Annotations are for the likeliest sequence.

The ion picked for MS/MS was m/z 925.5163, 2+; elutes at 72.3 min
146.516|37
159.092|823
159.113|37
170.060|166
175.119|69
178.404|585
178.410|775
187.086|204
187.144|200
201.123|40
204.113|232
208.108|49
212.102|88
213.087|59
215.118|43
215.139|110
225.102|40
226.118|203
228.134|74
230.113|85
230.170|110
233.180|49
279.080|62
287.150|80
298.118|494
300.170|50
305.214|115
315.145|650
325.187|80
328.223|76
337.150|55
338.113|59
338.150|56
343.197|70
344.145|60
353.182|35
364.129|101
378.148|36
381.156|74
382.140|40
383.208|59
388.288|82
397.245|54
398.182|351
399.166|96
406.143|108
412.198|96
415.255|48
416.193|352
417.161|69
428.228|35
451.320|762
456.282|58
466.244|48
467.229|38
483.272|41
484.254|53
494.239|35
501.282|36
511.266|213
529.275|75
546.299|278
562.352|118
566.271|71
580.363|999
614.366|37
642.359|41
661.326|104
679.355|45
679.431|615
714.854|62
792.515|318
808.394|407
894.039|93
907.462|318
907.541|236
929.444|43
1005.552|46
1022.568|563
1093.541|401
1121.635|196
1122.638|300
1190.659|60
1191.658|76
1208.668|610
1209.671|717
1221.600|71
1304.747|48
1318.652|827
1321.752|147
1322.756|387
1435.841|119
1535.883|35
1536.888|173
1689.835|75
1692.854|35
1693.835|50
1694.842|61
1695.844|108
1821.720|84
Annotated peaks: immonium W (159.09), internal TL-CO (187.14), internal LS (201.12), internal QT-H2O (212.10), internal TL (215.14), internal QT (230.11), a2 (287.15), b2-NH3 (298.12), whole tag (305.21), b2 (315.15), internal QTL-H2O (325.19), internal TLL (328.22), internal QTL (343.20), internal DDL (344.15), b3-H2O (398.18), b3-NH3 (399.17), internal TLLS (415.26), b3 (416.19), internal SVDD (417.16), y1 (451.32), internal QTLL (456.28), a4 (501.28), b4-H2O (511.27), b4 (529.28), y2-H2O (562.35), y2 (580.36), a5 (614.37), b5 (642.36), y3 (679.43), y4 (792.52), y5 (907.54), y6 (1022.57), y7 (1121.64), y8-H2O (1190.66), y8-H2O M+1 (1191.66), y8 (1208.67), y8 M+1 (1209.67), y9 (1321.75), y11 (1535.88)
Proposed peptide: WQTLLSVDDLVEK[TMTpro] (confidence 0.99)
Theoretical neutral mass: 1849.0158 Da | Mass error: +1.2 ppm | From protein: N-acetylglucosamine-6-sulfatase (GNS, P15586) | Residues: 293-305 | Residues whose order the peaks leave open: W1-Q2

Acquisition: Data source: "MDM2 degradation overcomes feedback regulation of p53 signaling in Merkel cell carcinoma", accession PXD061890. The sample was sourced from Homo sapiens. The proteins were cleaved with trypsin. The fragmentation method was HCD, and the measurements were made on Orbitrap Fusion Lumos.